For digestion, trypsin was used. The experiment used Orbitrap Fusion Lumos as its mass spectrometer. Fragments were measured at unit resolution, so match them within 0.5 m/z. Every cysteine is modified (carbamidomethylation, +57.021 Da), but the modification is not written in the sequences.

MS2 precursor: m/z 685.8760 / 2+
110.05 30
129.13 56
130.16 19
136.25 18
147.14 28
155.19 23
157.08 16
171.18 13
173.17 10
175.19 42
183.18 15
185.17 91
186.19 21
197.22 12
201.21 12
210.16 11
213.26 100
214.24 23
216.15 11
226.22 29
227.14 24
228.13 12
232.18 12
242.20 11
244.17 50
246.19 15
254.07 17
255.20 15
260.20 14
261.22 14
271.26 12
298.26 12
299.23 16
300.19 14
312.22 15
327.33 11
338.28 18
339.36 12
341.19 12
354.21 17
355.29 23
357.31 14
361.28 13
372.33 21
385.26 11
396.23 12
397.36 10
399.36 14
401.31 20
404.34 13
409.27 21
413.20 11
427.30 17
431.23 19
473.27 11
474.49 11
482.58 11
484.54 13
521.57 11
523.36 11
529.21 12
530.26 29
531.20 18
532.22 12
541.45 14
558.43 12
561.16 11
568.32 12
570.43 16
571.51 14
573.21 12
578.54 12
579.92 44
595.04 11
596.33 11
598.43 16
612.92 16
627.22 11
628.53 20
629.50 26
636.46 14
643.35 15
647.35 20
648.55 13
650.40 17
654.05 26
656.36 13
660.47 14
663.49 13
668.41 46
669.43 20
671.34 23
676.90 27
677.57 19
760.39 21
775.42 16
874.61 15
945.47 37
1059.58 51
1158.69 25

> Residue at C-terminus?
Lysine, i.e. K.

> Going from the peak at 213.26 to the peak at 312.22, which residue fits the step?
gap=98.96; residue=valine (V); residue mass=99.07

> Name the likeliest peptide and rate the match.
VLVNGQLCDKPK
How sure: confident, 99%

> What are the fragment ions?
y1-H2O = 129.13, y1 = 147.14, a2 = 185.17, b2 = 213.26, y2-H2O = 226.22, y2 = 244.17, b3 = 312.22, y3-NH3 = 355.29, y3 = 372.33, b4-NH3 = 409.27, y8++ = 473.27, y9++ = 530.26, y10++ = 579.92, y5 = 647.35, prec-H2O++ = 676.90, y6 = 760.39, y8 = 945.47, y9 = 1059.58, y10 = 1158.69

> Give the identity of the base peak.
The m/z 213.26 peak is b2, meaning the first 2 residues (VL), charge 1+.

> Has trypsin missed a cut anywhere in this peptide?
None.

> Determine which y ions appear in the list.
y1, y2, y3, y5, y6, y8, y9 and y10.